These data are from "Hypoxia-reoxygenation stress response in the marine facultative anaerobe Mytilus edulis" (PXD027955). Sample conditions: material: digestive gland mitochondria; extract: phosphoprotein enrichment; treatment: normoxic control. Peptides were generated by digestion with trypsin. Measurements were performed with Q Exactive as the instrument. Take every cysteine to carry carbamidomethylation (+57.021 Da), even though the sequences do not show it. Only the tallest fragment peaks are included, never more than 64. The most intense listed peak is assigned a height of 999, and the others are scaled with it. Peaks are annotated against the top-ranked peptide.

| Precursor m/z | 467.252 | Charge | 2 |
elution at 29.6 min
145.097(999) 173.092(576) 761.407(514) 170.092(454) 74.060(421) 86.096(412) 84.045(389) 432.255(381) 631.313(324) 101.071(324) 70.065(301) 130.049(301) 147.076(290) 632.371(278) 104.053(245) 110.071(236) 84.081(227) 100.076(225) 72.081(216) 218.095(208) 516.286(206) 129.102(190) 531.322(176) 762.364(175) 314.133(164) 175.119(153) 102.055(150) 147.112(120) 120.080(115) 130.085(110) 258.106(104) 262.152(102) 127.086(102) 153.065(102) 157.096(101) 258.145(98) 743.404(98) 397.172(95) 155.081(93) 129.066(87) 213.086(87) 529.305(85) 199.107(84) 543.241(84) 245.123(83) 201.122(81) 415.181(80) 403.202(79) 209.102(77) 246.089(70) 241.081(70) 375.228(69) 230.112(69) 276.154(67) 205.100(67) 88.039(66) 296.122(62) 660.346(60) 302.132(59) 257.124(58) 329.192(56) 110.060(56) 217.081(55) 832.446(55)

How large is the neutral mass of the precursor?
The neutral mass is 932.489 Da, from (m/z − 1.00728) × 2.

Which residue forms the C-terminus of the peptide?
R, arginine.

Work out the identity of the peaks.
mz,ion
175.12,y1
262.15,y2
375.23,y3
432.26,y4
531.32,y5
632.37,y6
761.41,y7
832.45,y8
173.09,b2
302.13,b3
245.12,y2-NH3
743.40,y7-H2O
155.08,b2-H2O
74.06,a1
145.10,a2
129.10,int(VG-CO)
157.10,int(VG)
201.12,int(TV)
258.15,int(TVG)
72.08,Imm-V
84.05,Imm-E-H2O
86.10,Imm-L/I
102.06,Imm-E

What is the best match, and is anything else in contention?
TAETVGISR
Reliability: near certain

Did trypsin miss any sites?
Count: 0.

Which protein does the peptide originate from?
DNA polymerase subunit gamma-1 (MEDL_34650, A0A8S3SMI3), residues 510 to 518.

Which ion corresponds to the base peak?
You are looking at a2 at m/z 145.097, which corresponds to the first 2 residues (TA), charge 1+, minus CO.